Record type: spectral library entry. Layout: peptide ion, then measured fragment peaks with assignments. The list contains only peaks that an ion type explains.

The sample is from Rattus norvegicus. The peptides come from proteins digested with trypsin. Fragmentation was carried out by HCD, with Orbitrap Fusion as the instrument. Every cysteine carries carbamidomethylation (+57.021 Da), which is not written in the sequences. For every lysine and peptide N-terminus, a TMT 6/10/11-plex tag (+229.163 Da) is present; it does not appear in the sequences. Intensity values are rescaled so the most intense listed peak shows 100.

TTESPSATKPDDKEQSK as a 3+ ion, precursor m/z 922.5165
230.170	100	intact tag
303.223	10	a1
331.218	13	b1
376.276	7	y1
404.271	4	a2
414.256	2	b2-H2O
432.266	8	b2
463.308	8	y2
533.313	9	a3
539.337	9	y5²⁺
543.297	2	b3-H2O
561.309	20	b3
574.340	3	y3-NH3
591.367	6	y3
596.851	5	y6²⁺
620.345	7	a4
630.331	3	b4-H2O
648.340	13	b4
681.386	3	b9²⁺
685.372	3	int KPDD
702.398	3	y4-H2O
702.891	2	y8²⁺
714.435	4	int PSATK
720.409	4	y4
730.391	2	int DKEQ
804.433	2	a6
814.414	4	b6-H2O
832.425	6	b6
844.942	3	b12²⁺
875.466	2	a7
881.518	2	y9²⁺
903.462	3	b7
916.849	2	parent-NH3³⁺
942.470	3	int PDDKEQ
976.514	2	a8
986.499	2	b8-H2O
1004.511	3	b8
1059.603	2	y13²⁺
1060.106	3	y13²⁺ 13C
1077.666	8	y5
1192.693	5	y6
1404.771	9	y8
Conf.: 99%

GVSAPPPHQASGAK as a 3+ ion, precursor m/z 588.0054
230.170	85	intact tag
376.276	14	y1
447.313	5	y2
455.281	7	b3-H2O
473.292	14	b3
486.776	4	b8²⁺
504.335	10	y3
516.334	10	a4
526.319	7	b4-H2O
544.329	100	b4
550.806	7	b9²⁺
591.367	13	y4
641.383	7	b5
662.404	20	y5
680.362	14	y12-NH3²⁺
693.866	10	b13²⁺
773.435	8	y6-NH3
790.462	9	y6
927.521	6	y7
Conf.: 99%

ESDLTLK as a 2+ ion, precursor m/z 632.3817
187.144	1	int LT-CO
215.139	1	int LT
230.170	96	intact tag
331.218	25	a1
359.213	29	b1
376.276	51	y1
417.197	2	int SDLT
418.250	6	a2
446.245	12	b2
489.360	25	y2
543.261	3	b3-H2O
561.272	100	b3
590.408	27	y3
623.378	10	parent-H2O²⁺
646.364	5	a4
674.357	33	b4
685.483	2	y4-H2O
703.492	40	y4
747.411	8	a5
757.393	12	b5-H2O
775.404	38	b5
818.520	6	y5
860.493	5	a6
870.479	7	b6-H2O
887.541	2	y6-H2O
888.488	15	b6
905.552	19	y6
Conf.: 99%

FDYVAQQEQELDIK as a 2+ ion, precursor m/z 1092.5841
120.081	3	F immonium
136.076	2	Y immonium
200.103	2	int AQ
230.170	68	intact tag
240.098	9	int QE-H2O
251.102	3	int DY-CO
257.124	2	int QQ
258.108	5	int QE
279.097	3	int DY
328.162	3	int AQQ
349.244	10	a1
359.249	1	y1-NH3
368.157	2	int QQE-H2O
376.276	26	y1
377.239	14	b1
378.167	3	int DYV
386.167	4	int QQE
489.360	42	y2
492.266	100	b2
604.387	7	y3
627.334	21	a3
655.329	48	b3
717.471	4	y4
726.403	14	a4
754.397	35	b4
797.437	2	a5
825.435	19	b5
846.514	4	y5
925.497	4	a6
953.493	8	b6
957.547	2	y6-NH3
974.573	2	y6
1053.563	2	a7
1064.530	2	b7-NH3
1081.548	3	b7
1103.613	2	y7
1210.590	5	b8
Conf.: 99%

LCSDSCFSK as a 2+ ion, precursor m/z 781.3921
120.081	2	F immonium
133.043	2	C(cam) immonium
220.075	1	int CS-CO
230.170	100	intact tag
248.070	4	int CS
315.259	17	a1
343.254	19	b1
345.086	3	int CSD-H2O
363.097	4	int CSD
376.276	13	y1
445.298	1	y2-H2O
450.129	2	int CSDS
463.308	14	y2
475.289	8	a2
503.285	10	b2
562.322	5	a3
590.317	4	b3
610.377	9	y3
705.344	30	b4
764.382	3	a5
770.407	5	y4
774.366	1	b5-H2O
792.377	5	b5
839.428	1	y5-H2O
857.439	15	y5
924.411	12	a6
934.397	2	b6-H2O
952.406	9	b6
972.466	3	y6
1059.497	4	y7
1071.479	5	a7
1099.475	3	b7
1158.508	2	a8
1168.500	1	b8-H2O
1186.508	2	b8
1219.528	7	y8
Conf.: 99%

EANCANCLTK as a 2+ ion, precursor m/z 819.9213
133.043	2	C(cam) immonium
186.087	3	int AN
230.170	100	intact tag
232.075	2	int CA
275.081	8	int NC
331.218	28	a1
346.118	9	int ANC
359.213	41	b1
375.170	2	int CLT
376.276	23	y1
402.255	10	a2
430.250	18	b2
477.324	22	y2
516.299	7	a3
544.294	25	b3
590.409	6	y3
676.328	24	a4
704.324	20	b4
747.368	8	a5
750.439	10	y4
775.362	9	b5
811.410	2	parent-NH3²⁺
847.455	3	y5-NH3
861.408	4	a6
864.481	7	y5
889.404	12	b6
935.516	5	y6
1021.440	14	a7
1049.434	13	b7
1095.547	2	y7
1134.522	4	a8
1162.520	5	b8
1209.595	5	y8
1263.562	3	b9
1280.627	5	y9
Conf.: 99%